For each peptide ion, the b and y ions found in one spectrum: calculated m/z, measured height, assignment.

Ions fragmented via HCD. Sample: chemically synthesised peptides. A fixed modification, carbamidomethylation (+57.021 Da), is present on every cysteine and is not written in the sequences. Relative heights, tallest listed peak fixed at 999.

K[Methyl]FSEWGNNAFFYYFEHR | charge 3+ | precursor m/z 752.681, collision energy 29
175.119: 90 = y1+
312.178: 290 = y2+
441.220: 190 = y3+
457.711: 90 = y6++
489.227: 559 = b8++
506.261: 100 = b4+
524.746: 599 = b9++
531.246: 250 = y7++
588.289: 549 = y4+
598.280: 70 = b10++
604.780: 80 = y8++
692.340: 90 = b5+
749.362: 70 = b6+
751.352: 959 = y5+
863.405: 260 = b7+
914.416: 879 = y6+
977.448: 300 = b8+
1048.485: 599 = b9+
1061.484: 999 = y7+
1195.553: 410 = b10+
1208.552: 480 = y8+
1342.621: 90 = b11+
1505.685: 70 = b12+

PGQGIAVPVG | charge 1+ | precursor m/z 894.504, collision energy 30
155.081: 20 = b2+
272.160: 150 = y3+
283.140: 519 = b3+
340.162: 410 = b4+
371.229: 50 = y4+
453.246: 599 = b5+
524.283: 999 = b6+
623.351: 869 = b7+
720.404: 50 = b8+
819.472: 50 = b9+

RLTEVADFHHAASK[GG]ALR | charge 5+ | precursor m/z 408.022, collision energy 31
175.119: 130 = y1+
270.192: 190 = b2+
288.203: 110 = y2+
344.709: 20 = y5++
359.240: 300 = y3+
371.240: 260 = b3+
417.895: 30 = y10+++
479.916: 90 = y12+++
484.275: 160 = y8++
500.283: 999 = b4+
552.805: 120 = y9++
599.351: 170 = b5+
601.378: 60 = y4+
626.339: 80 = y10++
627.331: 60 = y16+++
639.323: 10 = b11++
674.841: 20 = b12++
683.852: 140 = y11++
688.410: 180 = y5+
719.371: 120 = y12++
759.447: 130 = y6+
785.415: 20 = b7+
830.484: 170 = y7+
967.543: 140 = y8+

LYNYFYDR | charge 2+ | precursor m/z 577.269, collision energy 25
175.119: 50 = y1+
277.155: 280 = b2+
290.146: 30 = y2+
391.198: 150 = b3+
439.196: 30 = y6++
453.209: 140 = y3+
520.727: 30 = y7++
554.261: 30 = b4+
600.278: 320 = y4+
763.341: 300 = y5+
877.384: 999 = y6+
1040.447: 180 = y7+

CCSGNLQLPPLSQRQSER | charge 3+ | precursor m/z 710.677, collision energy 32
175.119: 107 = y1+
321.069: 150 = b2+
408.101: 75 = b3+
445.726: 11 = y7++
550.794: 86 = y9++
579.165: 21 = b5+
599.320: 999 = y10++
655.862: 398 = y11++
675.353: 43 = y5+
692.249: 43 = b6+
719.892: 376 = y12++
776.434: 258 = y13++
833.455: 129 = y14++
861.966: 301 = y15++
905.482: 698 = y16++
985.497: 107 = y17++
1197.633: 21 = y10+

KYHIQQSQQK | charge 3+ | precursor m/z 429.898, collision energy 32
147.113: 110 = y1+
271.658: 40 = b4++
275.171: 40 = y2+
292.166: 30 = b2+
335.687: 30 = b5++
429.224: 170 = b3+
430.235: 999 = y7++
443.233: 30 = b7++
490.262: 120 = y4+
498.765: 60 = y8++
507.262: 20 = b8++
542.309: 30 = b4+
580.296: 50 = y9++
618.321: 90 = y5+
746.379: 40 = y6+
859.463: 50 = y7+

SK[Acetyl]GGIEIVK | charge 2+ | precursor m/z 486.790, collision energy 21
147.113: 60 = y1+
246.181: 50 = y2+
258.145: 470 = b2+
315.166: 40 = b3+
359.265: 20 = y3+
443.274: 110 = y8++
488.308: 20 = y4+
601.392: 10 = y5+
614.314: 10 = b6+
658.413: 70 = y6+
715.435: 999 = y7+
727.398: 30 = b7+
826.467: 30 = b8+

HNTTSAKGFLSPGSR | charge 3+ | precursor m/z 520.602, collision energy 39
175.119: 999 = y1+
208.616: 80 = y4++
252.109: 619 = b2+
252.132: 20 = y5++
262.151: 60 = y2+
319.172: 120 = y3+
353.157: 100 = b3+
399.199: 549 = b8++
416.225: 589 = y4+
454.204: 40 = b4+
474.767: 20 = y9++
503.257: 709 = y5+
510.285: 20 = y10++
612.274: 130 = b6+
616.341: 430 = y6+
763.410: 160 = y7+
797.390: 20 = b8+
820.431: 579 = y8+
944.458: 20 = b9+
948.526: 90 = y9+
1019.563: 50 = y10+
1106.595: 50 = y11+

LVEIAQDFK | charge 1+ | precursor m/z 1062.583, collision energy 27
294.181: 140 = y2+
342.202: 819 = b3+
409.208: 360 = y3+
455.286: 410 = b4+
526.324: 350 = b5+
537.267: 729 = y4+
608.304: 999 = y5+
654.382: 210 = b6+
721.388: 709 = y6+
769.409: 909 = b7+
850.430: 609 = y7+
916.477: 410 = b8+

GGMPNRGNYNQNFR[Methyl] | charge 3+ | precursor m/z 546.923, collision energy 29
189.135: 10 = y1+
246.091: 10 = b3+
336.203: 10 = y2+
450.246: 30 = y3+
578.305: 30 = y4+
648.813: 50 = y10++
692.347: 30 = y5+
697.340: 999 = y11++
762.860: 40 = y12++
784.352: 20 = b8+

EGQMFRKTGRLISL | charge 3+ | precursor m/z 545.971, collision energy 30
132.102: 415 = y1+
187.071: 57 = b2+
219.134: 226 = y2+
315.130: 57 = b3+
489.745: 57 = b8++
522.338: 245 = y9++
595.872: 754 = y10++
658.425: 170 = y6+
661.392: 999 = y11++
709.390: 113 = b12++
725.422: 320 = y12++
753.932: 490 = y13++
759.472: 189 = y7+
887.567: 75 = y8+

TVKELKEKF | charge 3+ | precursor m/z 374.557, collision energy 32
166.086: 859 = y1+
201.123: 441 = b2+
276.163: 256 = y4++
294.181: 837 = y2+
332.705: 232 = y5++
423.224: 534 = y3+
458.261: 488 = b4+
461.274: 999 = y7++
478.792: 163 = b8++
510.808: 232 = y8++
551.319: 767 = y4+
664.403: 441 = y5+
793.445: 837 = y6+
921.540: 232 = y7+

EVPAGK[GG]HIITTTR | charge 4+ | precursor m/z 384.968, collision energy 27
175.119: 90 = y1+
229.118: 80 = b2+
276.167: 120 = y2+
377.214: 250 = y3+
404.567: 30 = y10+++
421.248: 80 = y7++
436.918: 999 = y11+++
478.262: 839 = y4+
542.317: 80 = y8++
570.828: 240 = y9++
591.346: 739 = y5+
606.346: 450 = y10++
704.430: 190 = y6+
841.489: 80 = y7+

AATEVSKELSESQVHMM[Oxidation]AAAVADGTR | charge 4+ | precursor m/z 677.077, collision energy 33
143.081: 363 = b2+
175.119: 363 = y1+
333.188: 908 = y3+
448.215: 363 = y4+
519.252: 999 = y5+
618.321: 363 = y6+
623.787: 363 = y12++
689.358: 545 = y7+
745.356: 272 = y21+++
760.395: 272 = y8+
778.379: 182 = y22+++
780.867: 454 = y15++
816.410: 182 = b8+
821.393: 272 = y23+++
831.432: 272 = y9+
855.076: 272 = y24+++
888.904: 545 = y17++
929.494: 91 = b9+
937.935: 91 = b17++
945.446: 182 = y18++
973.453: 272 = b18++
978.467: 272 = y10+
1009.967: 272 = y19++
1109.508: 182 = y11+
1246.567: 182 = y12+